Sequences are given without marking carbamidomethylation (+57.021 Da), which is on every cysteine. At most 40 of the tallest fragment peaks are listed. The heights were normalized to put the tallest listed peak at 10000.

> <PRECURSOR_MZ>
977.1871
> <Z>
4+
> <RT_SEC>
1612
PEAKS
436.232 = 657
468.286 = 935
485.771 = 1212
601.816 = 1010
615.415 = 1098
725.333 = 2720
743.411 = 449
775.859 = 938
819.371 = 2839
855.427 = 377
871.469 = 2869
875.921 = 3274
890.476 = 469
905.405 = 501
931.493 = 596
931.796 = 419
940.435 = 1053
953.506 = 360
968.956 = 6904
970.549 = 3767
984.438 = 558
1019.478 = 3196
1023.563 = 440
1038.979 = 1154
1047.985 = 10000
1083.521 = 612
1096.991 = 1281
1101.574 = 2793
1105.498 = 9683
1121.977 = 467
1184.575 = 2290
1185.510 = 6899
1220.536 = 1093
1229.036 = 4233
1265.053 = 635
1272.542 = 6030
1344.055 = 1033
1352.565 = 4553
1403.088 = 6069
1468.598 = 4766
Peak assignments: {"y5": 615.415, "y13(2+)": 725.333, "y14(2+) +T": 775.859, "y15(2+) +S": 819.371, "y16(2+) +I": 875.921, "y17(2+) +E": 940.435, "y18(2+) +G": 968.956, "y19(2+) +T": 1019.478, "y20(2+) +G": 1047.985, "y21(2+) +N(+0.98)": 1105.498, "y22(2+) +C": 1185.510, "y23(2+) +S": 1229.036, "y24(2+) +S": 1272.542, "y25(2+) +C": 1352.565, "y26(2+) +T": 1403.088, "y27(2+) +M": 1468.598, "b5": 468.286, "b7 +FQ": 743.411, "b8 +Q": 871.469, "b9 +V": 970.549, "b10 +M": 1101.574, "y20-18(2+)": 1038.979, "y21-17(2+)": 1096.991, "y23-17(2+)": 1220.536, "y25-17(2+)": 1344.055, "b9-17": 953.506}
First choice: TPLGVFQQVMTCSSCN(+0.98)GTGEISTPCGTCSGDGRVRK
Probability correct: 98%
PTMs: deamidation on N16
Molecular formula: C156H257N49O58S5
Theoretical neutral mass: 3904.7271 Da
Error: -2.0 ppm
Share of listed intensity explained: 90%
Observed mass: 3904.719 Da
Residues the ladder does not order: T1-V5, F6-Q7, P24-D31, G32-K36

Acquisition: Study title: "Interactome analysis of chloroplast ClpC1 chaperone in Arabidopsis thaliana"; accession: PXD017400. Sample source (organism): Arabidopsis thaliana. Sample conditions: material: rosette leaf, StrepTactin affinity eluate. The protease here was trypsin. The measurements were made on Q Exactive.